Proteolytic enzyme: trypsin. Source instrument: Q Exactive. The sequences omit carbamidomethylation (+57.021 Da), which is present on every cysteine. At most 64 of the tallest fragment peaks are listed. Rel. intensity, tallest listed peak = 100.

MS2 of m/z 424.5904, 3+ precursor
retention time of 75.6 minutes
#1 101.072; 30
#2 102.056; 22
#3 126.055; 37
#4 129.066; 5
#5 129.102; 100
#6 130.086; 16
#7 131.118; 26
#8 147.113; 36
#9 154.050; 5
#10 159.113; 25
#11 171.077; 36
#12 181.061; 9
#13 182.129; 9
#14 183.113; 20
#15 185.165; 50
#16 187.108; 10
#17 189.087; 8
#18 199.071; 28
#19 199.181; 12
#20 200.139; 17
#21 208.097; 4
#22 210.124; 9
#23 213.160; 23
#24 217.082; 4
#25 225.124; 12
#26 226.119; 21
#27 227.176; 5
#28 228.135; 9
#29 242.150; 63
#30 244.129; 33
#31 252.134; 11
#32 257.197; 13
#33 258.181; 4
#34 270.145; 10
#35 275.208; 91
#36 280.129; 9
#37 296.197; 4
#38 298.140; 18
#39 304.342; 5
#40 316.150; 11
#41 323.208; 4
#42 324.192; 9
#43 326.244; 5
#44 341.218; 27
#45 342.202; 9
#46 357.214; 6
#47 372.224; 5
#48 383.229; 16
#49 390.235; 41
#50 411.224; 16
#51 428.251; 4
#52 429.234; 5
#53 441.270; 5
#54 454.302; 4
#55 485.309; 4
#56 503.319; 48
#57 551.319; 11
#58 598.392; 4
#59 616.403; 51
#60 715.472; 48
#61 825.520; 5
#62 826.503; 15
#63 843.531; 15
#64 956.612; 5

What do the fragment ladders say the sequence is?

Converting the precursor at m/z 424.5904 (3+) to neutral mass gives 1270.749 Da.

y series, read from the C-terminus, starting from water plus a proton (19.018):
y1 147.113: +128.095 = K
y2 275.208: +128.095 = K
y3 390.235: +115.027 = D
y4 503.319: +113.084 = L/I
y5 616.403: +113.084 = L/I
y6 715.472: +99.069 = V
y7 843.531: +128.059 = Q
y8 956.612: +113.081 = L/I
Intact peptide (MH+) less the final y ion: 315.14 = a stretch of undetermined residues

b series (read from the N-terminus; start 1.007, a proton):
b2 217.082: +216.075 = tentatively D + T, or E + S, order unknown
b3 316.150: +99.068 = V
b4 429.234: +113.084 = L/I

Putting the steps together: [216.075]VLQVLLDKK. This is not a full sequence. I and L are not distinguished.

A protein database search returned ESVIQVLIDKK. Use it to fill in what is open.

ES accounts for the 216.075 gap (calc. 216.075).
Peptide mass: 1270.750 Da (calculated).

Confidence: high
Fragment ions: 147.11 is y1; 275.21 is y2; 390.24 is y3; 503.32 is y4; 616.40 is y5; 715.47 is y6; 843.53 is y7; 956.61 is y8; 217.08 is b2; 316.15 is b3; 429.23 is b4; 129.10 is y1-H2O; 130.09 is y1-NH3; 257.20 is y2-H2O; 258.18 is y2-NH3; 372.22 is y3-H2O; 187.11 is y3-NH3 2+; 485.31 is y4-H2O; 598.39 is y5-H2O; 825.52 is y7-H2O; 826.50 is y7-NH3; 199.07 is b2-H2O; 298.14 is b3-H2O; 411.22 is b4-H2O; 102.06 is a1; 189.09 is a2; 185.17 is internal-VI-CO; 199.18 is internal-LI-CO; 200.14 is internal-QV-CO; 213.16 is internal-VI; 227.18 is internal-LI; 228.14 is internal-QV; 242.15 is internal-IQ; 244.13 is internal-DK; 326.24 is internal-VLI; 341.22 is internal-VIQ; 342.20 is internal-LID; 357.21 is internal-IDK; 428.25 is internal-SVIQ; 441.27 is internal-VLID; 454.30 is internal-IQVL; 101.07 is imm. Q